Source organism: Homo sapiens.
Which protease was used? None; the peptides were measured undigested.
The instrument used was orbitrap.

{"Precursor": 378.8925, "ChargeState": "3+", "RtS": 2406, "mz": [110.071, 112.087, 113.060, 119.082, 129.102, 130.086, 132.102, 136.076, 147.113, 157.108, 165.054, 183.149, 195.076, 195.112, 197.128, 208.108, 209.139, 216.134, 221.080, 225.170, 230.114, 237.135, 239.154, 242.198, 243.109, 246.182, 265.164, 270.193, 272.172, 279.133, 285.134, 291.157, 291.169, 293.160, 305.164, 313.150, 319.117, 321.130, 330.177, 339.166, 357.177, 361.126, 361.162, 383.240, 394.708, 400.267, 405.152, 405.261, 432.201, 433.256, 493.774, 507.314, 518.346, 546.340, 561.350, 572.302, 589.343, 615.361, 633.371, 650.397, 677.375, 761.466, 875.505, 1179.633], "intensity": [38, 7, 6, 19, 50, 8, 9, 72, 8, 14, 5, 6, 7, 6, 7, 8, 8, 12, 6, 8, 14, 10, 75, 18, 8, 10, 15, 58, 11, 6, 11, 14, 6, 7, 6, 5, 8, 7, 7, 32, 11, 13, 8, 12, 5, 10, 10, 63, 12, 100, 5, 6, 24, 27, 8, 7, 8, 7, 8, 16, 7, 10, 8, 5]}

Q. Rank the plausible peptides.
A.
* RLYLSKNQL, 99%

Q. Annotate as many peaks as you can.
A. 132.102 y1 +L, 270.193 b2 +RL, 433.256 b3 +Y, 546.340 b4 +L, 633.371 b5 +S, 761.466 b6 +K, 875.505 b7 +N, 357.177 y3-NH3, 572.302 y5-NH3, 615.361 b5-H2O, 493.774 b8-NH3++, 242.198 a2, 405.261 a3, 518.346 a4, 216.134 SK internal, 243.109 NQ internal, 330.177 SKN internal, 112.087 Imm-R-NH3, 136.076 Imm-Y

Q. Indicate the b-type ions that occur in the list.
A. b2, b3, b4, b5, b6 and b7.